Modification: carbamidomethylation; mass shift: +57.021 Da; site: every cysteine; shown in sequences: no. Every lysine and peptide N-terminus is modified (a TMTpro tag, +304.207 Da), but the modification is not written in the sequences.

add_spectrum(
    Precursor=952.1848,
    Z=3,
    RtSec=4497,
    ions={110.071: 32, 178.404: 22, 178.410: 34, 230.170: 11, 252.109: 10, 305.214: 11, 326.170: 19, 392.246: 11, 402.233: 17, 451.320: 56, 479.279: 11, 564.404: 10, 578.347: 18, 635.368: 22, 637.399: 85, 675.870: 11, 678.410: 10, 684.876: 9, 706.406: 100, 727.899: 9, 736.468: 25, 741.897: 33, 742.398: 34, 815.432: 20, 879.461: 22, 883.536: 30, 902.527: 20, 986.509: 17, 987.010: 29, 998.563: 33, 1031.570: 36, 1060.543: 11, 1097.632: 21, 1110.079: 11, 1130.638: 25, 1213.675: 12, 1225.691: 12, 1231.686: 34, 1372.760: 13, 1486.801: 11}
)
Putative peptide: SSVGAPVEVTHNFQVDFVWK - 99%
Monoisotopic mass: 2853.5311 Da; Explained intensity: 87%; Backbone bonds with an ion: 18 of 19; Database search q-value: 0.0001; Stretches of unproven order: P6-V7
What each peak is:
451.320 → y1
637.399 → y2
736.468 → y3
883.536 → y4
998.563 → y5
1097.632 → y6
1225.691 → y7
1372.760 → y8
1486.801 → y9
392.246 → b1
479.279 → b2
578.347 → b3
635.368 → b4
706.406 → b5
902.527 → b7
1031.570 → b8
1130.638 → b9
1231.686 → b10
684.876 → b11^2+
741.897 → b12^2+
815.432 → b13^2+
879.461 → b14^2+
986.509 → b16^2+
1213.675 → b10-18
675.870 → b11-18^2+
678.410 → a5
252.109 → HN internal
326.170 → PVE internal
110.071 → H immonium
305.214 → intact tag
742.398 → b12^2+ isotope
987.010 → b16^2+ isotope

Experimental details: The sample under study is from Homo sapiens. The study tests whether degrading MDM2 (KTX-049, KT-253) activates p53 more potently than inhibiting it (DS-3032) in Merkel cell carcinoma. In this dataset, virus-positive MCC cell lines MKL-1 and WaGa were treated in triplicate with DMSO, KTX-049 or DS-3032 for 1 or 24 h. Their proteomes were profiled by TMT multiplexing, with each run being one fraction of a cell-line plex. Digested with trypsin. Instrument: Orbitrap Fusion Lumos; fragmentation: HCD.